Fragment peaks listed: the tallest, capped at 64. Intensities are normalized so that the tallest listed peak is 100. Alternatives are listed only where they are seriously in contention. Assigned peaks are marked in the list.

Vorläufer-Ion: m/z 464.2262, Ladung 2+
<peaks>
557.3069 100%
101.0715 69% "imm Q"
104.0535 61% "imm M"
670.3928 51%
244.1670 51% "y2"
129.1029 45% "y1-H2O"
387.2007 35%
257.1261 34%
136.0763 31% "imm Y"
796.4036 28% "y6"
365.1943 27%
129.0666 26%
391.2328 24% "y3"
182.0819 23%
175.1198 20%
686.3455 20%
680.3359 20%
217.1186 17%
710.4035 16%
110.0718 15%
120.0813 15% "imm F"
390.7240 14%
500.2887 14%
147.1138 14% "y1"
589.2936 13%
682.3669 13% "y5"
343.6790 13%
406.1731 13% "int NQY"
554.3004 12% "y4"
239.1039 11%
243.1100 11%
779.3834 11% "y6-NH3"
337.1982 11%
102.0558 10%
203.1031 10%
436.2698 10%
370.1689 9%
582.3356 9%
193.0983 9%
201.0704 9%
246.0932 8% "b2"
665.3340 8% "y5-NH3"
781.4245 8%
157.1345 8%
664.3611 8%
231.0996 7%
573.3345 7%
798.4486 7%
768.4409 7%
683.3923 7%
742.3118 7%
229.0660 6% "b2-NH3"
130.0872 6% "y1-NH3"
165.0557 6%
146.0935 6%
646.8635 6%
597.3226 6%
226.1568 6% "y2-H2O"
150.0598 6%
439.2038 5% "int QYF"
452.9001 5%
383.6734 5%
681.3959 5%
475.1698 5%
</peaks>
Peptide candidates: {"MNQYFPK": 0.99}
Elemental formula: C43H62N10O11S; Precursor mass error: +6.3 ppm; Matched intensity: 39%; Cleavages seen: 6 of 6; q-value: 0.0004; From protein: Quinone-modifying oxidoreductase subunit QmoA (SAMN02745219_03059, A0A1M6L541); Position in protein: 45-51; Precursor neutral mass: 926.438 Da; Cleavage: one end was not made by the enzyme

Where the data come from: The analysed material came from Desulfofundulus sp. TPOSR. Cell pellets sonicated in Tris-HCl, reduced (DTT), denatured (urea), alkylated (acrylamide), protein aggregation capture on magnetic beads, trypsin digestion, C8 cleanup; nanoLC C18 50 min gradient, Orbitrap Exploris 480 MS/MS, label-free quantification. Enzymatic digestion was performed using trypsin. Peptides were fragmented with HCD and the spectra were recorded on Orbitrap Exploris 480.